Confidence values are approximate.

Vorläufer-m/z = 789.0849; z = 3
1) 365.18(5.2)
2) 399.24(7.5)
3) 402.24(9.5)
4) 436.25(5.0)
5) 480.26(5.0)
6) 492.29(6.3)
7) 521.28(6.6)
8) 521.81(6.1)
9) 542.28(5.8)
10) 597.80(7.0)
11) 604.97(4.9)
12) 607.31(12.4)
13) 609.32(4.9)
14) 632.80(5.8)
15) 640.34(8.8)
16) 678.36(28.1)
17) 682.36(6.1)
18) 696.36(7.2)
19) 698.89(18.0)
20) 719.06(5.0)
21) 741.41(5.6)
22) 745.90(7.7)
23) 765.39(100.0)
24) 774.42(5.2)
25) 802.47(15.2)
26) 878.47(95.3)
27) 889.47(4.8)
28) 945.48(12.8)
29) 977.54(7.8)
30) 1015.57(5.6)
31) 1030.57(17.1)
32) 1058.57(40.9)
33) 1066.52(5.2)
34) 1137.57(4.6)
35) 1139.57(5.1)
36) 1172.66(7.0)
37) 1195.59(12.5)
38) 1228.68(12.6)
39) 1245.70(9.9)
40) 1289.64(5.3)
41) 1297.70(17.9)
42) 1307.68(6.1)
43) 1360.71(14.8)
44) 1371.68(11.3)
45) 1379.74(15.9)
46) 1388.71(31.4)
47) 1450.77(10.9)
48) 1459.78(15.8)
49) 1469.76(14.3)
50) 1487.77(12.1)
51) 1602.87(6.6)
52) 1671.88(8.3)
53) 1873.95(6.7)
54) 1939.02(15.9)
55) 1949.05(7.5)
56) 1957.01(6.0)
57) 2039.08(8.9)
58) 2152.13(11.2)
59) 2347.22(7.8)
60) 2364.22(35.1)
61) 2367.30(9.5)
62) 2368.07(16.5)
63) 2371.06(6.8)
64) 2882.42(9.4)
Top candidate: VNNVPHLGNIIGC(cam)VLSADVFAR, 99%
Modifications: carbamidomethylation on C13 | Chemical formula: C104H169N31O30S | Calculated mass: 2364.2372 Da | Taxon: Mus musculus | Peptide ends: one end was not made by the enzyme
Marked peaks: 765.39 [y7], 878.47 [y8], 1058.57 [b10], 1388.71 [b13], 678.36 [y6], 1030.57 [a10], 1939.02 [y18], 1459.78 [a14], 1360.71 [a13], 1469.76 [b14-H2O], 945.48 [b9], 1228.68 [b12], 607.31 [y5], 1487.77 [b14], 1371.68 [b13-NH3], 2152.13 [y20], 977.54 [y9], 597.80 [y11 2+], 1873.95 [b18], 521.28 [b10-NH3 2+], 492.29 [y4], 1307.68 [y12], 774.42 [b7], 1137.57 [y10]

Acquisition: Origin (species): Mus musculus. Sample conditions: treatment: proximity-dependent biotinylation of Lima1 interactors; extract: anti-biotin antibody enrichment of biotinylated peptides. Protease used: trypsin. Tandem mass spectra were obtained on timsTOF Pro. Peaks come from MaxQuant's processed lists, in which most multiply charged fragments are given as 1+.